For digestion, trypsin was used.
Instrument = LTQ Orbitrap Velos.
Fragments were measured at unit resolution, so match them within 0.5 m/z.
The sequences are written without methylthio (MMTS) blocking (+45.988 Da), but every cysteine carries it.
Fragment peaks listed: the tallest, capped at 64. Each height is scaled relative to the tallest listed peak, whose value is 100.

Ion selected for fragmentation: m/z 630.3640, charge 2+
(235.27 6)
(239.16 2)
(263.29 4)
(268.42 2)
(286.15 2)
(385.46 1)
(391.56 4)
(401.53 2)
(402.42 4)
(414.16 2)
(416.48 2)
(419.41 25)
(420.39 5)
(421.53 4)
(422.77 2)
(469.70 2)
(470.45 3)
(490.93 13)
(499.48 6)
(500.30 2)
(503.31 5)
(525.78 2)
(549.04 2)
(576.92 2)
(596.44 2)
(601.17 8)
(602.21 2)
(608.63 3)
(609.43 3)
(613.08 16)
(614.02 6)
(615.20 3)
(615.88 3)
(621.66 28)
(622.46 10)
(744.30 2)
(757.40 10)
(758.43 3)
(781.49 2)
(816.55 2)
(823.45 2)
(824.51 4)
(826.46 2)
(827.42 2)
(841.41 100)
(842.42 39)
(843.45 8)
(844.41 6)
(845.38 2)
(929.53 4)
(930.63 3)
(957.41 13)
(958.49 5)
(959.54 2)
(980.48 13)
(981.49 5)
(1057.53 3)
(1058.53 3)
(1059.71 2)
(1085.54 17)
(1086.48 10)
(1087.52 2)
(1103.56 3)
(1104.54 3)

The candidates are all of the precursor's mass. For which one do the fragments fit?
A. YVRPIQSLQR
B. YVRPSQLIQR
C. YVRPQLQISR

A; YVRPIQSLQR. The number of matched b and y ions is 14 for A, 12 for B and 10 for C.

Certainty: confident, 99%
Peak assignments: 503.31 is y4; 744.30 is y6; 841.41 is y7; 757.40 is b6; 844.41 is b7; 957.41 is b8; 1085.54 is b9; 823.45 is y7-H2O; 824.51 is y7-NH3; 980.48 is y8-NH3; 826.46 is b7-H2O; 929.53 is a8; 1057.53 is a9; 758.43 is b6+i; 842.42 is y7+i; 845.38 is b7+i; 958.49 is b8+i; 981.49 is y8-NH3+i; 1086.48 is b9+i